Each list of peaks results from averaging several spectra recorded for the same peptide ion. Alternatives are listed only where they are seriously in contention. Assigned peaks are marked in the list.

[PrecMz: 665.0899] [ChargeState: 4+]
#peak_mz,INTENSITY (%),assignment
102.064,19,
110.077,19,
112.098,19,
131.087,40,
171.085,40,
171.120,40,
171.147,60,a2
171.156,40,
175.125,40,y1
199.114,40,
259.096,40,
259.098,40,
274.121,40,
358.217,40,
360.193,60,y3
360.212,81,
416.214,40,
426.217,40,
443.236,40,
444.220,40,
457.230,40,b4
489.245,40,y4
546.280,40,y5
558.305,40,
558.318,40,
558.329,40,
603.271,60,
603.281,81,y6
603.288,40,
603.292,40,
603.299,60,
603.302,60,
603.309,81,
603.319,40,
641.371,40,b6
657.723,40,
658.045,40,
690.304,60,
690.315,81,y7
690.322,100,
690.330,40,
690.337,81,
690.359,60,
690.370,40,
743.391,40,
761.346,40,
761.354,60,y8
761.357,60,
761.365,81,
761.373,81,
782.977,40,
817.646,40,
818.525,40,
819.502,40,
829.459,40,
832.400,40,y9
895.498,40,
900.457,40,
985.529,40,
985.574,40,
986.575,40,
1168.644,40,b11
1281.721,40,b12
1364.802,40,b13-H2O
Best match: VVEEIAEGVKNLTVTGDAAASGGEGQR
Certainty: very likely, 90%
Formula: C110H185N33O43
Theoretical neutral mass: 2656.3304 Da
Matched intensity: 23%
Backbone bonds with an ion: 12 of 26
Stretches of unproven order: V1-E4, I5-A6, E7-N11, T13-A18, G25-Q26

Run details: The sample is from Zea mays. Fragment ions were generated by CID.